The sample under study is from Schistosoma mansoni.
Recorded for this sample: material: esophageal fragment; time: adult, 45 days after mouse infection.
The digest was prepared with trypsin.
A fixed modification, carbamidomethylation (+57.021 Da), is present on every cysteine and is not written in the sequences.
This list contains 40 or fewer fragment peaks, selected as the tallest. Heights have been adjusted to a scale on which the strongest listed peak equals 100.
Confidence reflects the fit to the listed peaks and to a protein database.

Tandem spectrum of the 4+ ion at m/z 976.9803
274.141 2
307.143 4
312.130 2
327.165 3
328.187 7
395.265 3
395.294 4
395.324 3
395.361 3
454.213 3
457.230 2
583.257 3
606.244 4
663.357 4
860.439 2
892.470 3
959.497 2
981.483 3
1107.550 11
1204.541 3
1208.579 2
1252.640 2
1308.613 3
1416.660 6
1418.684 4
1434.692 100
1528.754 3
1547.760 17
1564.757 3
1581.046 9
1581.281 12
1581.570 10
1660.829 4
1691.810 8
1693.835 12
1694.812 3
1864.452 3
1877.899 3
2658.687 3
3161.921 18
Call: VDLESSVVNPAFDHVYATYHLLPETPSQLVEFCK
ID confidence: 90%
Explained intensity: 54% | Backbone bonds with an ion: 10 of 33 | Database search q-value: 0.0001 | From protein: non-specific serine/threonine protein kinase (A0A3Q0KCJ4) | Position in protein: 376-409 | Residues the ladder does not order: V1-L3, S5-H20, P23-E24, P26-V30, C33-K34
Peak labels:
274.141 → SSV internal
307.143 → y2+
328.187 → b3+
454.213 → y3+
457.230 → b4+
583.257 → y4+
1107.550 → y9+
1208.579 → y10+
1416.660 → y12-H2O+
1434.692 → y12+
1547.760 → y13+
1660.829 → y14+